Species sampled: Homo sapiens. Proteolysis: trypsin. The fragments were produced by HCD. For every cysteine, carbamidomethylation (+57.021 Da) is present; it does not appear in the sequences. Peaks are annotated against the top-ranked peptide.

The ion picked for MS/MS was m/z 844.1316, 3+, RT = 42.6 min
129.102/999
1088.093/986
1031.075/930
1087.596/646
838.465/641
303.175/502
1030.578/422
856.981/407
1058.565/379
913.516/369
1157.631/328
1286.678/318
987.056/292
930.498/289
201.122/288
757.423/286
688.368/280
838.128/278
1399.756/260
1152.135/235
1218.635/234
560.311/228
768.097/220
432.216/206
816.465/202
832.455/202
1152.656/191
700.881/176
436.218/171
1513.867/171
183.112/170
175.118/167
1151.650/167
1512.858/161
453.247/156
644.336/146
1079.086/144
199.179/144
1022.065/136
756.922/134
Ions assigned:
mz,ion
175.118,y1 +R
303.175,y2 +Q
432.216,y3 +E
560.311,y4 +K
688.368,y5 +Q
816.465,y6 +K
930.498,y7 +N
1058.565,y8 +Q
1157.631,y9 +V
1286.678,y10 +E
1399.756,y11 +I
1512.858,y12 +L
756.922,y12^2
856.981,y14^2 +TV
913.516,y15^2 +I
987.056,y16^2 +F
1030.578,y17^2 +S
1087.596,y18^2 +N
1151.650,y19^2 +K
768.097,y19^3
1022.065,y17-NH3^2
1079.086,y18-NH3^2
453.247,b4-H2O
201.122,a2
838.128,precursor-H2O^3
838.465,precursor-NH3^3
1031.075,y17^2 isotope
1088.093,y18^2 isotope
1513.867,y12 isotope
Call: EVKNSFITVLIEVQNKQKEQR (confidence 99%)
Modifications: none; Calculated mass: 2529.3915 Da; Precursor error: -7.3 ppm; Intensity explained: 77%; Protein: Fasciculation and elongation protein zeta-1 (FEZ1, Q99689); Residues: 265-285; Taxon: Homo sapiens